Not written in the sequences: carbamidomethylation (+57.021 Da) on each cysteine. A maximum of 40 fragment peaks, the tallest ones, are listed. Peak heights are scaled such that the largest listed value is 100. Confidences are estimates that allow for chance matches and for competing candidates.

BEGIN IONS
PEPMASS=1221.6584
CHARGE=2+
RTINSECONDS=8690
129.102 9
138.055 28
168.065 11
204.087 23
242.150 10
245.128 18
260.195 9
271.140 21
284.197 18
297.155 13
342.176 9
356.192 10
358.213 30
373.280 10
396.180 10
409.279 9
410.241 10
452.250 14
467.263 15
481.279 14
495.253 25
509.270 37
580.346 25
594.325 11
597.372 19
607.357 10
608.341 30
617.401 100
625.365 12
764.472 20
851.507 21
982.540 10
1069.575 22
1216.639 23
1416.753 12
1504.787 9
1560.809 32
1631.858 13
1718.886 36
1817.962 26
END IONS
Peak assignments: 260.195 y2 +IK, 373.280 y3 +L, 617.401 y5 +PF, 764.472 y6 +F, 851.507 y7 +S, 982.540 y8 +M, 1069.575 y9 +S, 1216.639 y10 +F, 1416.753 y12 +SI, 1560.809 y14 +GS, 1631.858 y15 +A, 1718.886 y16 +S, 1817.962 y17 +V, 284.197 b3 +LGL, 625.365 b7, 129.102 y1-H2O, 452.250 b5-NH3, 509.270 b6-NH3, 607.357 b7-H2O, 608.341 b7-NH3, 597.372 a7, 242.150 int GLA, 245.128 int FP, 271.140 int NGV, 342.176 int ANGV, 356.192 int GLAN, 358.213 int PFL
Call: LGLANGVVSAGSSIFSMSFPFLIK (99%)
PTMs: none
Elemental formula: C114H180N26O31S
Monoisotopic mass: 2441.3029 Da
Mass error: -0.2 ppm
Explained intensity: 74%
Bonds covered: 14 of 23
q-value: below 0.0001
Residues the ladder does not order: L1-L3, A4-V7, G11-S12, S13-I14, P20-F21, I23-K24

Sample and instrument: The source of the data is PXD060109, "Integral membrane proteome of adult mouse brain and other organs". Species of origin: Mus musculus. The sample: genotype: wild type; material: kidney; extract: integral membrane fraction (carbonate-extracted); time: adult. Protease: trypsin.